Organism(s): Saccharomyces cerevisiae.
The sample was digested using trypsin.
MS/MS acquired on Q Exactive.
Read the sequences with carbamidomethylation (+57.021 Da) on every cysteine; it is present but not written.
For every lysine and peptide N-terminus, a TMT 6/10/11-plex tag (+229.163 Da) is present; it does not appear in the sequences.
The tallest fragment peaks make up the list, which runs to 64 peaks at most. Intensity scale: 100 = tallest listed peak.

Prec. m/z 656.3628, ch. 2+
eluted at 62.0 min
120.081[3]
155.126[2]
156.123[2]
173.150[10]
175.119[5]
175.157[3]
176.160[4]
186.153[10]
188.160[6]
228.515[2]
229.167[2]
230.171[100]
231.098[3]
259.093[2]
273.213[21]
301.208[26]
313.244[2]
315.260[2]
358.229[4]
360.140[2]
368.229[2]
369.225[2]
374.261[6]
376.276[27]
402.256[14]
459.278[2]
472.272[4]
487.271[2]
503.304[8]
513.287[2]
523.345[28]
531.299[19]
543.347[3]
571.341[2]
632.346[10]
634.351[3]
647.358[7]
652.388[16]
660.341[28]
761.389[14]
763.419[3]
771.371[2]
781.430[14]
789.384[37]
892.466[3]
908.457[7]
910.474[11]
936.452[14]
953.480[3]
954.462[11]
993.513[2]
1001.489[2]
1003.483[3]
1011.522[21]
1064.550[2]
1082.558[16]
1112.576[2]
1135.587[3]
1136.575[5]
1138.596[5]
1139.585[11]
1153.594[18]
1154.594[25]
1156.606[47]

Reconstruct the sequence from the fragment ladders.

Taking the precursor at m/z 656.3628 with its charge of 2+, we get a neutral mass of 1310.711 Da.

y ladder (C-terminus first), start = water + proton (19.018):
y1 376.276: +357.258 = K(+229.16)
y2 523.345: +147.069 = F
y3 652.388: +129.043 = E
y4 781.430: +129.042 = E
y5 910.474: +129.044 = E
y6 1011.522: +101.048 = T
Spacing between the final y ion and MH+: 300.20 = A with the terminal +229.16

b series (read from the N-terminus; start 1.007, a proton):
b1 301.208: +300.201 = A with the terminal +229.16
b2 402.256: +101.048 = T
b3 531.299: +129.043 = E
b4 660.341: +129.042 = E
b5 789.384: +129.043 = E
b6 936.452: +147.068 = F
Final b -> MH+ less water: 357.26 = K(+229.16)

Calculated mass 1310.712 Da; matched peptide ATEEEFK.

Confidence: almost certain, 99%
Peak labels: 230.17 (tag ion); 789.38 (b5); 523.35 (y2); 660.34 (b4); 376.28 (y1); 301.21 (b1); 273.21 (a1); 1011.52 (y6); 531.30 (b3); 652.39 (y3); 402.26 (b2); 781.43 (y4); 936.45 (b6); 761.39 (a5); 910.47 (y5); 632.35 (a4); 503.30 (a3); 908.46 (a6); 647.36 (precursor-H2O²⁺); 374.26 (a2); 120.08 (Imm-F); 763.42 (y4-H2O); 231.10 (TE internal); 892.47 (y5-H2O); 993.51 (y6-H2O); 259.09 (EE internal); 360.14 (TEE internal); 513.29 (b3-H2O); 771.37 (b5-H2O)